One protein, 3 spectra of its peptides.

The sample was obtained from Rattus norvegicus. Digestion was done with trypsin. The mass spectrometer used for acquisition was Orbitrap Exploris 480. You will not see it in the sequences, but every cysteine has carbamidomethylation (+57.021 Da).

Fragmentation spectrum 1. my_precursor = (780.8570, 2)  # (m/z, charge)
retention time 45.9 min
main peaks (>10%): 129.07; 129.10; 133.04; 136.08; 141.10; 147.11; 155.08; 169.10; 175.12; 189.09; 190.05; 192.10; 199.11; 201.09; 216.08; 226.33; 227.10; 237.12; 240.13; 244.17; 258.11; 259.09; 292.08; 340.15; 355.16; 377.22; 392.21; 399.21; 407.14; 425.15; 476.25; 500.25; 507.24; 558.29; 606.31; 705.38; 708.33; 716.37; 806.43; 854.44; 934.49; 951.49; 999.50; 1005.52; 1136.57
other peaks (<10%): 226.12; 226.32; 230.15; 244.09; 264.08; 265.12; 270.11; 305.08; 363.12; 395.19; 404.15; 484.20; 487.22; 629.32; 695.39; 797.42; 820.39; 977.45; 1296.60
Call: YTCMAQTVVDGTSK
Match probability: 99%
Ions assigned:
129.10 → y1-H2O
133.04 → C(cam) immonium
136.08 → Y immonium
147.11 → y1
237.12 → a2
265.12 → b2
363.12 → int(CMA)
392.21 → y4
407.14 → b3-H2O
425.15 → b3
507.24 → y5
606.31 → y6
705.38 → y7
806.43 → y8
934.49 → y9
1005.52 → y10
1136.57 → y11
1296.60 → y12

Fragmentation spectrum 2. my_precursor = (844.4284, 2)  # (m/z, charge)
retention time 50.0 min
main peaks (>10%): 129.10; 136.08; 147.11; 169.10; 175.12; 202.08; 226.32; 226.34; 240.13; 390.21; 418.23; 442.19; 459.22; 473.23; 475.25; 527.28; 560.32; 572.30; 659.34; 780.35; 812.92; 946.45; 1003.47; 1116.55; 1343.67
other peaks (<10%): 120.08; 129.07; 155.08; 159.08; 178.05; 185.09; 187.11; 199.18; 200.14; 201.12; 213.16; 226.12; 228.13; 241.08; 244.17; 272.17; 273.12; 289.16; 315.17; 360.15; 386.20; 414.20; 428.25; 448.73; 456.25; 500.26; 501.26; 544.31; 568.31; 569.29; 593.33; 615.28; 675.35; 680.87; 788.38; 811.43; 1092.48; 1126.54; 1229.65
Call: VSASNILGTGEPSGPSSK
Match probability: 99%
Ions assigned:
129.10 → y1-H2O
147.11 → y1
155.08 → int(GP)
159.08 → int(SA)
169.10 → b2-H2O
185.09 → int(PS)
187.11 → b2
200.14 → int(NI-CO)
202.08 → int(SN)
228.13 → int(NI)
240.13 → b3-H2O
273.12 → int(ASN)
315.17 → int(SNI)
360.15 → int(SASN)
386.20 → int(ASNI)
414.20 → y9-H2O²⁺
418.23 → y4
428.25 → int(SNIL)
442.19 → b5-NH3
459.22 → b5
475.25 → y5
544.31 → a6
572.30 → b6
659.34 → y7
788.38 → y8
946.45 → y10
1003.47 → y11
1116.55 → y12
1343.67 → y14

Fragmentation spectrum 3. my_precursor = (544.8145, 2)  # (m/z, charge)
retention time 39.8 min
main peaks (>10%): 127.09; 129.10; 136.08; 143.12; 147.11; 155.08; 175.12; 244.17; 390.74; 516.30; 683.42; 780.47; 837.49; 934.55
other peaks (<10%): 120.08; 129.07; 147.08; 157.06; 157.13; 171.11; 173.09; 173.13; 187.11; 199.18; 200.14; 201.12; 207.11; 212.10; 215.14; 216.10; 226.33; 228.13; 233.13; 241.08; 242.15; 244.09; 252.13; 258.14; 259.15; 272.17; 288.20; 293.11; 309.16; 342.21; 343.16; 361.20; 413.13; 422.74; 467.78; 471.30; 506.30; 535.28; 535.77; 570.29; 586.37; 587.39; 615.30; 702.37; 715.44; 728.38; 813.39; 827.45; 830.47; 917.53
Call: GPPGPPGGVVVR
Match probability: 99%
Ions assigned:
127.09 → a2
155.08 → b2
175.12 → y1
212.10 → int(PGG)
252.13 → b3
309.16 → b4
342.21 → y7²⁺
390.74 → y8²⁺
467.78 → y10²⁺
516.30 → y11²⁺
586.37 → y6
683.42 → y7
780.47 → y8
837.49 → y9
934.55 → y10

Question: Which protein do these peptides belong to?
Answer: Contactin-2 (Cntn2, P22063).

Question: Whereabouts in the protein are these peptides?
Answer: YTCMAQTVVDGTSK (587-600), GPPGPPGGVVVR (608-619), VSASNILGTGEPSGPSSK (687-704).

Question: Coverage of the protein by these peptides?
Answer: 44 of 1040 residues covered (4%).